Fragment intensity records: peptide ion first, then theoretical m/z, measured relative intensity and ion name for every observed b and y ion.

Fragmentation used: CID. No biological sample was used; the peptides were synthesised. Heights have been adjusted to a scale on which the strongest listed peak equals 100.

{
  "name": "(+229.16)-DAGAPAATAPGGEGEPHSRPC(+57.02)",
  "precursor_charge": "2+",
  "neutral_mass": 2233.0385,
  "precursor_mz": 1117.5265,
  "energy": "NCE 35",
  "mz": [345.197, 416.234, 473.256, 519.234, 544.293, 641.346, 656.293, 712.383, 753.346, 761.839, 783.420, 845.884, 882.389, 884.468, 901.929, 909.913, 939.410, 945.432, 955.505, 979.980, 1028.506, 1052.557, 1068.453, 1125.474, 1166.600, 1182.496, 1279.548, 1295.643, 1350.586, 1352.664, 1451.633, 1481.707, 1522.670, 1593.707, 1690.760, 1715.819, 1761.797, 1802.851, 1818.819, 1889.856],
  "rel_int": [16.0, 8.0, 25.0, 4.0, 46.0, 3.0, 1.0, 18.0, 63.0, 1.0, 20.0, 4.0, 3.0, 27.0, 4.0, 2.0, 33.0, 11.0, 38.0, 29.0, 8.0, 3.0, 12.0, 3.0, 2.0, 8.0, 100.0, 14.0, 25.0, 2.0, 22.0, 33.0, 13.0, 4.0, 50.0, 4.0, 4.0, 1.0, 5.0, 20.0],
  "annotation": ["b1", "b2", "b3", "y4", "b4", "b5", "y5", "b6", "y6", "y15^2+", "b7", "y17^2+", "y7", "b8", "b18^2+", "y19^2+", "y8", "y20^2+", "b9", "b19^2+", "b20^2+", "b10", "y9", "y10", "b12", "y11", "y12", "b13", "y13", "b14", "y14", "b15", "y15", "y16", "y17", "b17", "y18", "b18", "y19", "y20"]
}

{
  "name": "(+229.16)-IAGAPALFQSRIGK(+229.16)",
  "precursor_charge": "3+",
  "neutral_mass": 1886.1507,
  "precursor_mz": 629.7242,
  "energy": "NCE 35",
  "mz": [343.254, 376.276, 395.261, 414.291, 433.297, 459.290, 471.313, 532.824, 542.350, 546.381, 589.366, 671.396, 673.411, 708.930, 710.440, 737.441, 756.448, 772.959, 789.514, 823.524, 917.573, 970.592, 1064.641, 1098.651, 1345.815],
  "rel_int": [14.0, 4.0, 1.0, 7.0, 15.0, 1.0, 7.0, 3.0, 18.0, 17.0, 2.0, 9.0, 18.0, 7.0, 15.0, 32.0, 2.0, 100.0, 2.0, 15.0, 2.0, 5.0, 3.0, 1.0, 4.0],
  "annotation": ["b1", "y1", "y5^2+", "b2", "y2", "y6^2+", "b3", "y7^2+", "b4", "y3", "y8^2+", "b11^2+", "y10^2+", "y11^2+", "b6", "y12^2+", "b13^2+", "y13^2+", "y5", "b7", "y6", "b8", "y7", "b9", "y10"]
}

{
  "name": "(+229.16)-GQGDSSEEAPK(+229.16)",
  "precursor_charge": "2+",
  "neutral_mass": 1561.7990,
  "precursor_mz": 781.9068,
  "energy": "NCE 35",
  "mz": [287.192, 376.276, 415.250, 472.272, 473.328, 488.761, 544.366, 587.299, 638.815, 673.408, 674.331, 761.363, 802.451, 889.483, 890.405, 976.515, 1019.448, 1090.485, 1091.542, 1148.563],
  "rel_int": [3.0, 11.0, 5.0, 6.0, 46.0, 3.0, 21.0, 100.0, 2.0, 6.0, 7.0, 12.0, 3.0, 8.0, 10.0, 60.0, 26.0, 23.0, 12.0, 4.0],
  "annotation": ["b1", "y1", "b2", "b3", "y2", "y7^2+", "y3", "b4", "y10^2+", "y4", "b5", "b6", "y5", "y6", "b7", "y7", "b8", "b9", "y8", "y9"]
}

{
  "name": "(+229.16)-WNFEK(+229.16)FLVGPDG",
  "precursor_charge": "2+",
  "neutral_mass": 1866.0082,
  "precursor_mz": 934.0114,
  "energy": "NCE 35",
  "mz": [345.140, 416.250, 444.209, 530.292, 655.869, 677.361, 712.411, 761.945, 790.456, 806.403, 838.982, 896.495, 1061.619, 1163.661, 1190.662, 1310.730, 1337.730, 1423.814, 1451.773, 1522.882, 1579.904],
  "rel_int": [2.0, 2.0, 1.0, 1.0, 20.0, 1.0, 55.0, 100.0, 32.0, 5.0, 2.0, 65.0, 4.0, 3.0, 2.0, 3.0, 1.0, 5.0, 2.0, 3.0, 1.0],
  "annotation": ["y4", "b1", "y5", "b2", "b6^2+", "b3", "b7^2+", "b8^2+", "b9^2+", "b4", "b10^2+", "b11^2+", "y8", "b5", "y9", "b6", "y10", "b7", "y11", "b8", "b9"]
}

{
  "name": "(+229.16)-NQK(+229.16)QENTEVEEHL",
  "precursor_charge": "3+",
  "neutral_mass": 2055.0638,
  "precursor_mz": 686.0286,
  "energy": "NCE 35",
  "mz": [269.161, 398.203, 415.268, 479.298, 527.246, 543.819, 600.841, 626.314, 651.364, 715.886, 765.420, 829.941, 894.462, 962.992, 970.448],
  "rel_int": [4.0, 2.0, 1.0, 2.0, 1.0, 4.0, 5.0, 2.0, 4.0, 31.0, 24.0, 58.0, 100.0, 2.0, 1.0],
  "annotation": ["y2", "y3", "b3^2+", "b4^2+", "y4", "b5^2+", "b6^2+", "y5", "b7^2+", "b8^2+", "b9^2+", "b10^2+", "b11^2+", "b12^2+", "y8"]
}

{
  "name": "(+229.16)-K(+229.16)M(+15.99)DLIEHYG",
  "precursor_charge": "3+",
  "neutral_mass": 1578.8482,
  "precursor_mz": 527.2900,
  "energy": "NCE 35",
  "mz": [239.103, 376.162, 425.249, 481.791, 497.221, 505.204, 538.333, 587.428, 602.854, 671.384, 731.372, 734.464],
  "rel_int": [12.7, 4.2, 12.7, 5.6, 4.2, 5.6, 9.9, 2.8, 88.7, 100.0, 2.8, 2.8],
  "annotation": ["y2", "y3", "b3^2+", "b4^2+", "y8^2+", "y4", "b5^2+", "b1", "b6^2+", "b7^2+", "y6", "b2"]
}

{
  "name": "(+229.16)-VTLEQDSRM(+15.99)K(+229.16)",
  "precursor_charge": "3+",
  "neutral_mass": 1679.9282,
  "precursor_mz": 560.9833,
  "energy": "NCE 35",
  "mz": [383.726, 505.269, 672.413, 915.498],
  "rel_int": [100.0, 11.1, 11.1, 55.6],
  "annotation": ["y4^2+", "y6^2+", "b4", "b6"]
}

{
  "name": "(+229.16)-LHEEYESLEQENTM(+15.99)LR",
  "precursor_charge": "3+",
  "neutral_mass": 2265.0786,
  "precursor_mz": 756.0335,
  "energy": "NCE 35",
  "mz": [240.660, 288.203, 305.182, 343.254, 369.703, 435.238, 451.234, 454.219, 480.313, 515.756, 518.740, 536.286, 559.272, 575.282, 609.356, 615.814, 618.798, 650.329, 680.335, 683.319, 738.398, 744.364, 764.851, 779.372, 808.886, 865.907, 893.894, 901.462, 907.430, 916.431, 989.949, 1030.504, 1036.473, 1046.491, 1117.536, 1149.557, 1230.620, 1236.589, 1359.663, 1365.631],
  "rel_int": [1.0, 18.0, 1.0, 8.0, 5.0, 11.0, 11.0, 5.0, 3.0, 42.0, 5.0, 20.0, 58.0, 3.0, 6.0, 18.0, 10.0, 43.0, 91.0, 2.0, 16.0, 100.0, 1.0, 42.0, 54.0, 36.0, 1.0, 6.0, 54.0, 25.0, 21.0, 12.0, 43.0, 47.0, 7.0, 6.0, 9.0, 7.0, 9.0, 2.0],
  "annotation": ["b2^2+", "y2", "b3^2+", "b1", "b4^2+", "y3", "b5^2+", "y7^2+", "b2", "b6^2+", "y8^2+", "y4", "b7^2+", "y9^2+", "b3", "b8^2+", "y10^2+", "y5", "b9^2+", "y11^2+", "b4", "b10^2+", "y12^2+", "y6", "b11^2+", "b12^2+", "y14^2+", "b5", "y7", "b13^2+", "b14^2+", "b6", "y8", "b15^2+", "b7", "y9", "b8", "y10", "b9", "y11"]
}

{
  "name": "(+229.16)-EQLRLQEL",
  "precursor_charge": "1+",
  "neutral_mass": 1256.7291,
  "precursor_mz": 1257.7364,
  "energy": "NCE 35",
  "mz": [359.213, 487.271, 600.355, 658.388, 756.457, 771.472, 869.541, 899.531, 997.599, 1126.642],
  "rel_int": [2.0, 14.0, 12.0, 5.0, 23.0, 7.0, 14.0, 77.0, 22.0, 100.0],
  "annotation": ["b1", "b2", "b3", "y5", "b4", "y6", "b5", "y7", "b6", "b7"]
}

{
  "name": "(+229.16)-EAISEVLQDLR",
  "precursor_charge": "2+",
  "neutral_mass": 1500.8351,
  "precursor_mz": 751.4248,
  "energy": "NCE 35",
  "mz": [288.203, 322.690, 359.213, 403.230, 430.250, 480.261, 531.289, 536.803, 543.334, 572.322, 630.366, 644.373, 743.441, 759.409, 858.477, 872.484, 959.516, 971.561, 1072.600, 1099.620, 1143.637, 1214.647, 1327.731],
  "rel_int": [69.0, 1.0, 37.0, 7.0, 47.0, 4.0, 8.0, 1.0, 42.0, 2.0, 18.0, 18.0, 27.0, 47.0, 67.0, 11.0, 62.0, 37.0, 27.0, 16.0, 44.0, 100.0, 15.0],
  "annotation": ["y2", "y5^2+", "b1", "y3", "b2", "y8^2+", "y4", "y9^2+", "b3", "y10^2+", "b4", "y5", "y6", "b5", "b6", "y7", "y8", "b7", "y9", "b8", "y10", "b9", "b10"]
}

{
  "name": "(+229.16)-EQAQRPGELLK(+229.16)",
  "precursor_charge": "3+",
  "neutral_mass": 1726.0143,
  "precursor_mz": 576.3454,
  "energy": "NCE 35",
  "mz": [188.642, 359.213, 376.276, 421.738, 443.284, 470.264, 487.271, 489.360, 498.775, 521.335, 558.308, 563.296, 585.364, 602.444, 619.838, 620.882, 676.380, 684.912, 686.367, 731.486, 788.508, 842.468, 885.561, 1125.585],
  "rel_int": [2.2, 28.3, 71.7, 84.8, 15.2, 4.3, 37.0, 73.9, 8.7, 8.7, 39.1, 69.6, 4.3, 69.6, 28.3, 30.4, 34.8, 97.8, 73.9, 10.9, 41.3, 6.5, 100.0, 4.3],
  "annotation": ["y1^2+", "b1", "y1", "b5^2+", "y6^2+", "b6^2+", "b2", "y2", "b7^2+", "y7^2+", "b3", "b8^2+", "y8^2+", "y3", "b9^2+", "y9^2+", "b10^2+", "y10^2+", "b4", "y4", "y5", "b5", "y6", "b8"]
}

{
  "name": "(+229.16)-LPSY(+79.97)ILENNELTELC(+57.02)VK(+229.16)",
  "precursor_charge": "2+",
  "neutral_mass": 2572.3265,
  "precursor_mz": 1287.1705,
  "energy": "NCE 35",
  "mz": [376.276, 440.307, 475.344, 527.339, 635.375, 667.863, 748.459, 770.369, 789.406, 845.948, 877.501, 883.453, 902.490, 978.549, 996.537, 1024.005, 1067.521, 1091.633, 1116.047, 1125.579, 1220.676, 1239.622, 1334.719, 1353.665, 1448.762, 1482.708, 1577.804, 1595.792, 1690.888, 1696.840, 1803.972, 1825.882, 1938.966],
  "rel_int": [32.0, 3.0, 27.0, 8.0, 83.0, 3.0, 83.0, 16.0, 3.0, 2.0, 60.0, 45.0, 4.0, 94.0, 56.0, 5.0, 21.0, 65.0, 48.0, 94.0, 63.0, 78.0, 60.0, 29.0, 100.0, 39.0, 61.0, 42.0, 59.0, 4.0, 23.0, 19.0, 29.0],
  "annotation": ["y1", "b2", "y2", "b3", "y3", "y9^2+", "y4", "b4", "y11^2+", "y12^2+", "y5", "b5", "y13^2+", "y6", "b6", "y14^2+", "y15^2+", "y7", "y16^2+", "b7", "y8", "b8", "y9", "b9", "y10", "b10", "y11", "b11", "y12", "b12", "y13", "b13", "b14"]
}

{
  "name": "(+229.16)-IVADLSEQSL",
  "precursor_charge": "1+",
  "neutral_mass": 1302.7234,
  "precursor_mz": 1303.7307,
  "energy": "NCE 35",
  "mz": [442.323, 513.360, 628.387, 741.471, 828.503, 957.545, 961.484, 1085.604, 1172.636],
  "rel_int": [14.0, 13.0, 100.0, 42.0, 34.0, 58.0, 2.0, 99.0, 56.0],
  "annotation": ["b2", "b3", "b4", "b5", "b6", "b7", "y9", "b8", "b9"]
}

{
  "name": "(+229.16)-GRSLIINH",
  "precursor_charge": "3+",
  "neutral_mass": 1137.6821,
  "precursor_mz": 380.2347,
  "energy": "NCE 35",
  "mz": [156.077, 222.150, 248.648, 265.666, 322.208, 435.292, 443.293, 492.314, 496.288],
  "rel_int": [12.0, 2.0, 1.0, 1.0, 2.0, 10.0, 3.0, 100.0, 1.0],
  "annotation": ["y1", "b2^2+", "y4^2+", "b3^2+", "b4^2+", "b6^2+", "b2", "b7^2+", "y4"]
}